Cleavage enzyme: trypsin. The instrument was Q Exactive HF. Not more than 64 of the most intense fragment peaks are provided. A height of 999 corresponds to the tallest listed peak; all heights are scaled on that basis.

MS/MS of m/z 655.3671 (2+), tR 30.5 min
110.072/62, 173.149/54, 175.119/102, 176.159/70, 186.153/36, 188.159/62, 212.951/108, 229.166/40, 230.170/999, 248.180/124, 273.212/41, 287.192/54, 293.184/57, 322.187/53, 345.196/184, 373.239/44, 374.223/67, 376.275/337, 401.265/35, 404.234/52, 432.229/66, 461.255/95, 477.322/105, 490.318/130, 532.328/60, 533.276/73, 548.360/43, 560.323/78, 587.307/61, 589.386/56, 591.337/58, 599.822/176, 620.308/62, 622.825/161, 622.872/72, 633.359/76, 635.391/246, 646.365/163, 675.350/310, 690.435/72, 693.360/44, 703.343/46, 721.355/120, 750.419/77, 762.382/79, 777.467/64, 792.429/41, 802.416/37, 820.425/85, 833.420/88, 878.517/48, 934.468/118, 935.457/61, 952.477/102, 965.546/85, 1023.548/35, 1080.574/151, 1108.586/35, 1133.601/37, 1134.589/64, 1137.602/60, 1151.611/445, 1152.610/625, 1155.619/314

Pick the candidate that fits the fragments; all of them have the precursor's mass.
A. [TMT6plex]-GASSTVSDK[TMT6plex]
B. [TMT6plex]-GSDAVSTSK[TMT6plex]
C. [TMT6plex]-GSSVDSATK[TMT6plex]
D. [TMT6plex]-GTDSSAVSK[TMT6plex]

C fits best. b and y ions that find a matching peak: 4 for A, 5 for B, 14 for C and 4 for D.

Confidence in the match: 0.99
Explained peaks: y1 = 376.275, y2 = 477.322, y3 = 548.360, y4 = 635.391, y5 = 750.419, y8 = 1023.548, b1 = 287.192, b2 = 374.223, b3 = 461.255, b4 = 560.323, b5 = 675.350, b6 = 762.382, b7 = 833.420, b8 = 934.468, a4 = 532.328, prec-18^2+ = 646.365, whole tag = 230.170